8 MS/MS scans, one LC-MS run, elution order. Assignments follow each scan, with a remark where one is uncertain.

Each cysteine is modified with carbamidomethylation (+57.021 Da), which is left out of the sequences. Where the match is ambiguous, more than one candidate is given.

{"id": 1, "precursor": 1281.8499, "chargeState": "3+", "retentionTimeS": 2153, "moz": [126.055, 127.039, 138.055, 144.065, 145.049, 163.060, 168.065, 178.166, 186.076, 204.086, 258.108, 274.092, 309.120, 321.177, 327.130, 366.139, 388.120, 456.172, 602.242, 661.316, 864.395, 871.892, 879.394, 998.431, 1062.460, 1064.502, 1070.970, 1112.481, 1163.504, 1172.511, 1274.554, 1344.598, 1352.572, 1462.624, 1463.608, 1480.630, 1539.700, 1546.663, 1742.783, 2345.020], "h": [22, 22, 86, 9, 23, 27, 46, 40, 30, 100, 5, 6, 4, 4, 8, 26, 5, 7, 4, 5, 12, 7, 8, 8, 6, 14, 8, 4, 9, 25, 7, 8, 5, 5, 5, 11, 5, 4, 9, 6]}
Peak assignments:
m/z 321.177: y3 +SSK
m/z 661.316: y6 +PNE
m/z 1539.700: y14
m/z 602.242: b5
m/z 1352.572: b12
m/z 1480.630: b13 +Q
m/z 327.130: b3-H2O
m/z 456.172: b4-H2O
m/z 1462.624: b13-H2O
m/z 1463.608: b13-NH3
m/z 138.055: HexNAc fragment oxonium
m/z 144.065: HexNAc fragment oxonium
m/z 168.065: HexNAc-2H2O oxonium
m/z 186.076: HexNAc-H2O oxonium
m/z 204.086: HexNAc oxonium
m/z 366.139: HexHexNAc oxonium
m/z 1070.970: Y0++
m/z 1172.511: Y1++
m/z 258.108: internal QE
Rank 1: ESQEQPVSDSHQQPN[Glycan:HexNAc2Hex8]ESSK 0.90
Modified residues: an N-glycan of composition HexNAc2Hex8 on N15
Chemical formula: C149H239N29O88
Theoretical neutral mass: 3842.5118 Da
Backbone bonds with an ion: 4 of 18
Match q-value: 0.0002
From protein: SPARC-like protein 1 (Sparcl1, P70663)
Protein positions: 154-172

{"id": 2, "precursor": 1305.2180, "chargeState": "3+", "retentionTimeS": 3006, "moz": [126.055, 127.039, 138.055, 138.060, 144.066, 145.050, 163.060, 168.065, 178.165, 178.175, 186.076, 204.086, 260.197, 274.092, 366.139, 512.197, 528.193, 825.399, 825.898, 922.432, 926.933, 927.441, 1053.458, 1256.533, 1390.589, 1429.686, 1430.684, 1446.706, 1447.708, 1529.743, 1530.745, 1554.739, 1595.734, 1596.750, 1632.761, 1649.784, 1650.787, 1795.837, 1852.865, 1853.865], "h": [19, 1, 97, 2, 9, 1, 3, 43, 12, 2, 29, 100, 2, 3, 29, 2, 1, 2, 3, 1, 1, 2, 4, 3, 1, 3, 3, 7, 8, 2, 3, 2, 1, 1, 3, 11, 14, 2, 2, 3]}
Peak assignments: -
Rank 1: not identified

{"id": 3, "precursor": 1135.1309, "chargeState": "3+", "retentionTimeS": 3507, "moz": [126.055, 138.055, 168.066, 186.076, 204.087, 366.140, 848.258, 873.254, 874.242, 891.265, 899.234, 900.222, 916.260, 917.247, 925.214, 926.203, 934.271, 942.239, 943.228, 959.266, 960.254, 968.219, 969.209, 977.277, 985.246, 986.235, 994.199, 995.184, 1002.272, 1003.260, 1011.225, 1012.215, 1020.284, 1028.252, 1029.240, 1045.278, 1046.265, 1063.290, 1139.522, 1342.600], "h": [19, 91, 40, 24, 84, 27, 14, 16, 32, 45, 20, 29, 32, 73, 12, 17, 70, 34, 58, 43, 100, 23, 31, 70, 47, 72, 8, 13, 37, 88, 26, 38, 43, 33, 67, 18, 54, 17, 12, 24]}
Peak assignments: -
Rank 1: no peptide assigned

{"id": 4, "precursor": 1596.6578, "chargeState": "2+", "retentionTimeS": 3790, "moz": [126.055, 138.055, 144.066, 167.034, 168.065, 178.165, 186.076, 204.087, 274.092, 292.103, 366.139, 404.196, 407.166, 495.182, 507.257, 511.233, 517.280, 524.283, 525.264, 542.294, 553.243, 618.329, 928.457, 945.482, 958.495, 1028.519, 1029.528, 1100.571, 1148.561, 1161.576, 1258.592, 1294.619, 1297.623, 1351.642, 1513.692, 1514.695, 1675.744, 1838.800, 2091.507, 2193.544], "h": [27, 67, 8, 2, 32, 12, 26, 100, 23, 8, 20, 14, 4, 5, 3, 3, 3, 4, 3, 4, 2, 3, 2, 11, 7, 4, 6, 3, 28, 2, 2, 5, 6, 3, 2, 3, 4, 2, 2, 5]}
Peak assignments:
m/z 404.196: y3 +PCK
m/z 517.280: y4 +L
m/z 618.329: y5 +T
m/z 542.294: b6
m/z 524.283: b6-H2O
m/z 525.264: b6-NH3
m/z 138.055: HexNAc fragment oxonium
m/z 144.066: HexNAc fragment oxonium
m/z 168.065: HexNAc-2H2O oxonium
m/z 186.076: HexNAc-H2O oxonium
m/z 204.087: HexNAc oxonium
m/z 274.092: NeuAc-H2O oxonium
m/z 292.103: NeuAc oxonium
m/z 366.139: HexHexNAc oxonium
m/z 945.482: Y0
m/z 1148.561: Y1
m/z 1294.619: Y1+Fuc
m/z 1351.642: Y2
m/z 1513.692: Y3
m/z 1675.744: Y4
m/z 1514.695: Y3 iso1
Rank 1: GGNVTLPCK with an N-glycan of about 2247 Da, composition not settled 0.90

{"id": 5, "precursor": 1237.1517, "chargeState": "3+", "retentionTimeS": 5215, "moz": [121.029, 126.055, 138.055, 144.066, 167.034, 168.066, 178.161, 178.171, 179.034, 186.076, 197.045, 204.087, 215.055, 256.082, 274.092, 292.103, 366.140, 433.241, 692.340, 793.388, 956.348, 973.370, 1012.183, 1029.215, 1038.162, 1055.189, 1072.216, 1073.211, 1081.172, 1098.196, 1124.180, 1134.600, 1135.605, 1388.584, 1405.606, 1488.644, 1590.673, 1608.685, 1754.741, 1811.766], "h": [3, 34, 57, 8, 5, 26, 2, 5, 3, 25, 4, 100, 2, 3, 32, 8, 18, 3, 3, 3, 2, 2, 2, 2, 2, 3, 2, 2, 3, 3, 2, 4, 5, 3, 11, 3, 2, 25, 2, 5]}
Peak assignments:
m/z 433.241: y4
m/z 692.340: y6 +CV
m/z 793.388: y7 +T
m/z 973.370: b8
m/z 956.348: b8-NH3
m/z 138.055: HexNAc fragment oxonium
m/z 144.066: HexNAc fragment oxonium
m/z 168.066: HexNAc-2H2O oxonium
m/z 186.076: HexNAc-H2O oxonium
m/z 204.087: HexNAc oxonium
m/z 274.092: NeuAc-H2O oxonium
m/z 292.103: NeuAc oxonium
m/z 366.140: HexHexNAc oxonium
m/z 1405.606: Y0
m/z 1608.685: Y1
m/z 1754.741: Y1+Fuc
m/z 1811.766: Y2
Rank 1: DYGN[Glycan:HexNAc6Hex4Fuc1NeuAc1]YTCVATNK 0.90
Modified residues: an N-glycan of composition HexNAc6Hex4Fuc1NeuAc1 on N4
Chemical formula: C148H233N23O84S
Theoretical neutral mass: 3708.4388 Da
Backbone bonds with an ion: 3 of 11
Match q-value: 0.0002

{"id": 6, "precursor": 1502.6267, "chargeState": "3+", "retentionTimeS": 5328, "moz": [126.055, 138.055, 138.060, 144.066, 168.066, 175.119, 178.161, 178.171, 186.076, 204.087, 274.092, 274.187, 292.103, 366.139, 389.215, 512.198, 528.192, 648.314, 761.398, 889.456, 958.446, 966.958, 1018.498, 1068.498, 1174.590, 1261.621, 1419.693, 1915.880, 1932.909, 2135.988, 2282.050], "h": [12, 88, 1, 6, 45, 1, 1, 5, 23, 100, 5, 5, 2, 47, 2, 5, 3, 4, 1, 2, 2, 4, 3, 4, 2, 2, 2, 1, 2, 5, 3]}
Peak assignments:
m/z 175.119: y1 +R
m/z 274.187: y2 +V
m/z 389.215: y3 +D
m/z 648.314: y5 +CV
m/z 761.398: y6 +I
m/z 889.456: y7 +Q
m/z 1018.498: y8 +E
m/z 1174.590: y10 +GV
m/z 1261.621: y11 +S
m/z 1419.693: y13 +GT
m/z 138.055: HexNAc fragment oxonium
m/z 144.066: HexNAc fragment oxonium
m/z 168.066: HexNAc-2H2O oxonium
m/z 186.076: HexNAc-H2O oxonium
m/z 204.087: HexNAc oxonium
m/z 274.092: NeuAc-H2O oxonium
m/z 292.103: NeuAc oxonium
m/z 366.139: HexHexNAc oxonium
m/z 512.198: HexHexNAcFuc oxonium
m/z 528.192: Hex2HexNAc oxonium
m/z 966.958: Y0++
m/z 1068.498: Y1++
m/z 1932.909: Y0
m/z 2135.988: Y1
m/z 2282.050: Y1+Fuc
Rank 1: SPQSNGTSGVEQICVDVR carrying about 2571 Da of N-glycan of unsettled composition, taking the precursor as the M+2 isotope peak 0.90

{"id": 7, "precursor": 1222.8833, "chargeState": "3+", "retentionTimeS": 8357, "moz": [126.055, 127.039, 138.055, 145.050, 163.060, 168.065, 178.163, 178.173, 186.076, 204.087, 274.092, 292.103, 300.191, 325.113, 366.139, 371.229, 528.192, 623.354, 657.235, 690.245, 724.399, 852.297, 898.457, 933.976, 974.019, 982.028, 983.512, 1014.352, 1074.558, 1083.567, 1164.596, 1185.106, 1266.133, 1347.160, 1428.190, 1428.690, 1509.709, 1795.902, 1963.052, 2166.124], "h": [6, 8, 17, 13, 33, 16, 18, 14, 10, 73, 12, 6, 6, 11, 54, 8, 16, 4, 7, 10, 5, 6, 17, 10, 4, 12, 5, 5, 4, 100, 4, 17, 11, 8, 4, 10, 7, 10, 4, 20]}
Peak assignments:
m/z 623.354: y5
m/z 724.399: y6 +T
m/z 300.191: b3 +TVV
m/z 371.229: b4 +A
m/z 138.055: HexNAc fragment oxonium
m/z 168.065: HexNAc-2H2O oxonium
m/z 186.076: HexNAc-H2O oxonium
m/z 204.087: HexNAc oxonium
m/z 366.139: HexHexNAc oxonium
m/z 528.192: Hex2HexNAc oxonium
m/z 898.457: Y4+++
m/z 982.028: Y0++
m/z 1083.567: Y1++
m/z 1185.106: Y2++
m/z 1266.133: Y3++
m/z 1347.160: Y4++
m/z 1428.190: Y5++
m/z 1963.052: Y0
m/z 2166.124: Y1
m/z 1428.690: Y5++ iso1
Rank 1: TVVAPSTEGGLNLTSTFLR carrying about 1703 Da of N-glycan of unsettled composition, taking the precursor as the M+1 isotope peak 0.90

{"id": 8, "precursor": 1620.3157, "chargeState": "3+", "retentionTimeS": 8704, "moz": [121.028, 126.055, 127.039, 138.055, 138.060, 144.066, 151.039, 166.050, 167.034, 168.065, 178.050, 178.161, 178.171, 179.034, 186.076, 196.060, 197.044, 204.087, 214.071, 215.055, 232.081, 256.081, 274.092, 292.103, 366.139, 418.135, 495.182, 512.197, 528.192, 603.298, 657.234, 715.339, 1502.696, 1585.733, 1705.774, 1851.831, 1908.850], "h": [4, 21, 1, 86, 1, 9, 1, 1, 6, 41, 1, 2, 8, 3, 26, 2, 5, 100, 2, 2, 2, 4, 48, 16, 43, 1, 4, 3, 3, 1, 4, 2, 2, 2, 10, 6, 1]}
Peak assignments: -
Rank 1: none found

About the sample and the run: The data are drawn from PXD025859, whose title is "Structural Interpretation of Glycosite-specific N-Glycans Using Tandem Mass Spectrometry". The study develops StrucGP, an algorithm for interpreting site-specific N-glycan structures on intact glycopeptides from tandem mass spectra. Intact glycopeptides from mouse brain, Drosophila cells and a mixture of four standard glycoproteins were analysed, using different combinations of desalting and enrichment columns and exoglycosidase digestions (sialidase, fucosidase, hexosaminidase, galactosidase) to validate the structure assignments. Conditions of this sample: organism: Mus musculus; material: brain; treatment: untreated; extract: C18 desalting, MAX then HILIC glycopeptide enrichment. Proteins were digested with trypsin. The instrument was Orbitrap Fusion Lumos, and the fragmentation method was HCD.